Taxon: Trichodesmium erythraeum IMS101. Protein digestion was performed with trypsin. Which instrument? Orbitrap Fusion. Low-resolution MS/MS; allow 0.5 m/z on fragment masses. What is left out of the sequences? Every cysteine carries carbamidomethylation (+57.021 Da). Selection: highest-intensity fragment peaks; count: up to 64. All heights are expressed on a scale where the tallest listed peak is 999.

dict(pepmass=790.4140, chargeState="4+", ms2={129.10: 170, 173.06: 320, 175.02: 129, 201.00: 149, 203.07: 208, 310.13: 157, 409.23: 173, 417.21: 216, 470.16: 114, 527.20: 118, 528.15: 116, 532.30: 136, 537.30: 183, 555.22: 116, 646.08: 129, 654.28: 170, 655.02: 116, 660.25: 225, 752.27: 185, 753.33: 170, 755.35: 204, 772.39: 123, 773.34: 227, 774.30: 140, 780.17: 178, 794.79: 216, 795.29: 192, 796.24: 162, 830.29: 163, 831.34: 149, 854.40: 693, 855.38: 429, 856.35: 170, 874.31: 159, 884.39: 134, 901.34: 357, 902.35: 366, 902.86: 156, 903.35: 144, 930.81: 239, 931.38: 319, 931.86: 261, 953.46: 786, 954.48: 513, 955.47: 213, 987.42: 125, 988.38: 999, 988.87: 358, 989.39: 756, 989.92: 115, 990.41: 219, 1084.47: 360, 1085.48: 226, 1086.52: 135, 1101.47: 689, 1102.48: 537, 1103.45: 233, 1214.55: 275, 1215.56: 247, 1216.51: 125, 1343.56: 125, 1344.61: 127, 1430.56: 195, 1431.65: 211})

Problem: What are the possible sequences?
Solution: SLTDKPLVVMVDGGSASASEILSGALQDNKR 99%

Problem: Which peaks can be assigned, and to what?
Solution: 173.06 is a2, 175.02 is y1, 201.00 is b2, 417.21 is y3, 527.20 is b5-H2O, 532.30 is y4, 660.25 is y5, 755.35 is b7, 773.34 is y6, 774.30 is y6 isotope, 794.79 is y15²⁺, 830.29 is y16²⁺, 854.40 is b8, 855.38 is b8 isotope, 874.31 is y17²⁺, 884.39 is y8-NH3, 901.34 is y8, 902.35 is y18²⁺, 931.38 is y19²⁺, 953.46 is b9, 954.48 is b9 isotope, 988.38 is y9, 988.87 is y20²⁺, 1084.47 is b10, 1085.48 is b10 isotope, 1101.47 is y10, 1102.48 is y10 isotope, 1214.55 is y11, 1215.56 is y11 isotope, 1343.56 is y12, 1344.61 is y12 isotope, 1430.56 is y13, 1431.65 is y13 isotope

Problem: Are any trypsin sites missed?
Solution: The missed-cleavage count is 1, with no cut after K30.

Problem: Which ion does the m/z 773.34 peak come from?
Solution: m/z 773.34 is identified as y6, representing the last 6 residues (LQDNKR), charge 1+.